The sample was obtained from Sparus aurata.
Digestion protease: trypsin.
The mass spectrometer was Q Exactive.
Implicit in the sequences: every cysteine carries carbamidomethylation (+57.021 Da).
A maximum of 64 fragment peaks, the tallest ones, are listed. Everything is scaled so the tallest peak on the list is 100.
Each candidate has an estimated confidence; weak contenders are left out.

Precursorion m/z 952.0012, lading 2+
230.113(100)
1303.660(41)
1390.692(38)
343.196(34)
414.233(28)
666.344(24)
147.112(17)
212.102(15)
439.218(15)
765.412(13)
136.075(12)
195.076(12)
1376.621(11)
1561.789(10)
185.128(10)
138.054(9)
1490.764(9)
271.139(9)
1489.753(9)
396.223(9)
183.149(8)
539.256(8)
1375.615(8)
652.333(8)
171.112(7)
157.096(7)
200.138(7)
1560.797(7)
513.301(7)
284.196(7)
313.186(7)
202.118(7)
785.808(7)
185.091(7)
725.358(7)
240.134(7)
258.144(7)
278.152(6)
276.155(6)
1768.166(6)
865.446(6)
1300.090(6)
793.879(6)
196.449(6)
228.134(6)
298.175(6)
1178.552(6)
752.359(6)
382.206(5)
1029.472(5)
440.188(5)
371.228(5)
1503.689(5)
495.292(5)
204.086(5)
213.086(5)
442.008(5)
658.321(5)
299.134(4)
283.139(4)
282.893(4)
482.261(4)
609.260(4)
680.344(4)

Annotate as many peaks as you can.
136.075 -> Imm-Y, 147.112 -> y1, 157.096 -> internal-SP-CO, 171.112 -> internal-AV, 185.091 -> internal-SP, 185.128 -> internal-IA, 200.138 -> internal-NI-CO, 202.118 -> a2, 212.102 -> b2-H2O, 213.086 -> b2-NH3, 228.134 -> internal-NI, 230.113 -> b2, 258.144 -> y2-H2O, 276.155 -> y2, 284.196 -> internal-IAV, 299.134 -> internal-SPN, 313.186 -> internal-QIA, 343.196 -> b3, 371.228 -> internal-IAVS, 396.223 -> b4-H2O, 414.233 -> b4, 439.218 -> y3, 440.188 -> internal-PNNN, 495.292 -> b5-H2O, 513.301 -> b5, 539.256 -> internal-PNNNV, 652.333 -> y11^2, 666.344 -> y5, 765.412 -> y6, 1303.660 -> y11, 1390.692 -> y12, 1489.753 -> y13, 1490.764 -> y13 iso1, 1560.797 -> y14, 1561.789 -> y14 iso1

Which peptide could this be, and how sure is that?
TQIAVSPNNNVVNIYEK
Confidence: 99%
Lower-ranked matches: none